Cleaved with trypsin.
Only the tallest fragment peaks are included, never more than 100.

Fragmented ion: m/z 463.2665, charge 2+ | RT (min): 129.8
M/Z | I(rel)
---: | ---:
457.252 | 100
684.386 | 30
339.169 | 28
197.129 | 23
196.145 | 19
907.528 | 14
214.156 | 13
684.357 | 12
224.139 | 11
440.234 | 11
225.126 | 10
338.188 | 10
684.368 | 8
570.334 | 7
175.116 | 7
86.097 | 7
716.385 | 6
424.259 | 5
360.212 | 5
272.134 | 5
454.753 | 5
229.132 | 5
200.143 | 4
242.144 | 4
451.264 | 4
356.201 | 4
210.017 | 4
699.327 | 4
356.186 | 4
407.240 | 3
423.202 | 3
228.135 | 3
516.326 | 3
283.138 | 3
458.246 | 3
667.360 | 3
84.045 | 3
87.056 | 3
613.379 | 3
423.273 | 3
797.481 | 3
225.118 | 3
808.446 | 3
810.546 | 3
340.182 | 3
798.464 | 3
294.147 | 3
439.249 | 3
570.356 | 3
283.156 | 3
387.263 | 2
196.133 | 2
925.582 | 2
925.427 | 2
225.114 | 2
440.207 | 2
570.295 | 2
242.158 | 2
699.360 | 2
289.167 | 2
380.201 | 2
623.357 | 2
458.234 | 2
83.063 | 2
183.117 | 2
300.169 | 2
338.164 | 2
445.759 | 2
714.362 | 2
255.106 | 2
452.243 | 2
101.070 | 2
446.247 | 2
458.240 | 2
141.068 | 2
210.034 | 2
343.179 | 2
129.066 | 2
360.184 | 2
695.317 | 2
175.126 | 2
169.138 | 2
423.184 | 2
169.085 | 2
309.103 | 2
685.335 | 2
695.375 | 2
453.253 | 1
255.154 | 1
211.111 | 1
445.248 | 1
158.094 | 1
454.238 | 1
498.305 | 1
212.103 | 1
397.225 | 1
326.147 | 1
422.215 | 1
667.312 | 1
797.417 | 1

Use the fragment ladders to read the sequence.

Since the precursor at m/z 463.2665 has charge 2+, its neutral mass is 924.518 Da.

y ions: C-terminus first, starting mass water plus a proton (19.018):
y1 175.116: +156.098 = R
y2 289.167: +114.051 = N
y3 360.212: +71.045 = A
y4 457.252: +97.040 = P
y5 570.334: +113.082 = L/I
y6 684.386: +114.052 = N
y7 797.481: +113.095 = L/I
MH+ exceeds the last y ion by 128.04, corresponding to Q

b ladder from the N-terminus, baseline proton = 1.007:
b2 242.144: +241.137 = a mass that would fit L/I + Q
b3 356.186: +114.042 = N

The matched sequence, QLNIPANR, has a theoretical mass of 924.514 Da. These steps cannot tell L from I.

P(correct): 99%
Interpreted peaks:
m/z 175.116: y1
m/z 289.167: y2
m/z 360.212: y3
m/z 457.252: y4
m/z 229.132: y4++
m/z 570.334: y5
m/z 684.386: y6
m/z 797.481: y7
m/z 242.144: b2
m/z 356.186: b3
m/z 158.094: y1-NH3
m/z 272.134: y2-NH3
m/z 343.179: y3-NH3
m/z 439.249: y4-H2O
m/z 440.234: y4-NH3
m/z 667.360: y6-NH3
m/z 224.139: b2-H2O
m/z 225.126: b2-NH3
m/z 338.188: b3-H2O
m/z 339.169: b3-NH3
m/z 451.264: b4-H2O
m/z 452.243: b4-NH3
m/z 101.070: a1
m/z 214.156: a2
m/z 454.753: parent-NH3++
m/z 200.143: internal-LN-CO
m/z 228.135: internal-LN
m/z 283.138: internal-PAN
m/z 84.045: imm Q-NH3
m/z 86.097: imm L/I
m/z 87.056: imm N